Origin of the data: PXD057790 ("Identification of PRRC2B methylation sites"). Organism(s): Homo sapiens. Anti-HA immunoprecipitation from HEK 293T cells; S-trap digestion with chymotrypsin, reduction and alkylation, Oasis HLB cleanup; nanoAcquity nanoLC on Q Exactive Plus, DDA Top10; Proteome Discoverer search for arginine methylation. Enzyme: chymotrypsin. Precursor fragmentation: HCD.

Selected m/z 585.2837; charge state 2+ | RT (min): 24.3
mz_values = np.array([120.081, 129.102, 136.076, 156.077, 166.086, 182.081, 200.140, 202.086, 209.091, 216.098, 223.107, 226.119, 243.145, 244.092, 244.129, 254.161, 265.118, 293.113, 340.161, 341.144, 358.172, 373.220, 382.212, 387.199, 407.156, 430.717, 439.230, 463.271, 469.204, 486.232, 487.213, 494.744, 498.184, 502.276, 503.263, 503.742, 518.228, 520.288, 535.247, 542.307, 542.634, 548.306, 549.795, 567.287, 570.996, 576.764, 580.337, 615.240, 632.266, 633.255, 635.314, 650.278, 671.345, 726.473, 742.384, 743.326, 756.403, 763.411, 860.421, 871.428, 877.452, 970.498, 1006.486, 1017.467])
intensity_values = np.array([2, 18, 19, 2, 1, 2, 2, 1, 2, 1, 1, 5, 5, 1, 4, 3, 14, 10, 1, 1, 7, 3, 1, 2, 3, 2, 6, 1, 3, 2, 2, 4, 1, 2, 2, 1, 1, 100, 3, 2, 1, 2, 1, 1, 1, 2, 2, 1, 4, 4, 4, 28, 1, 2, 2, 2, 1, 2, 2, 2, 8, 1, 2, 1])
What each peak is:
166.086	y1 +F
520.288	y4 +PRT
635.314	y5 +D
763.411	y6 +K
382.212	y6²⁺
877.452	y7 +N
439.230	y7²⁺
1006.486	y8 +E
293.113	b2 +YE
407.156	b3 +N
535.247	b4 +K
650.278	b5 +D
502.276	y4-H2O
503.263	y4-NH3
860.421	y7-NH3
430.717	y7-NH3²⁺
494.744	y8-H2O²⁺
518.228	b4-NH3
632.266	b5-H2O
633.255	b5-NH3
265.118	a2
576.764	precursor-NH3²⁺
216.098	internal EN-CO
243.145	internal NK
244.092	internal EN
244.129	internal KD
254.161	internal PR
358.172	internal NKD
487.213	internal ENKD
120.081	Imm-F
136.076	Imm-Y
Best match: YENKDPRTF
Estimated confidence: 0.99
Mods: none | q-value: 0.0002 | From protein: Eukaryotic translation initiation factor 5B (EIF5B, O60841) | Observed mass: 1168.553 Da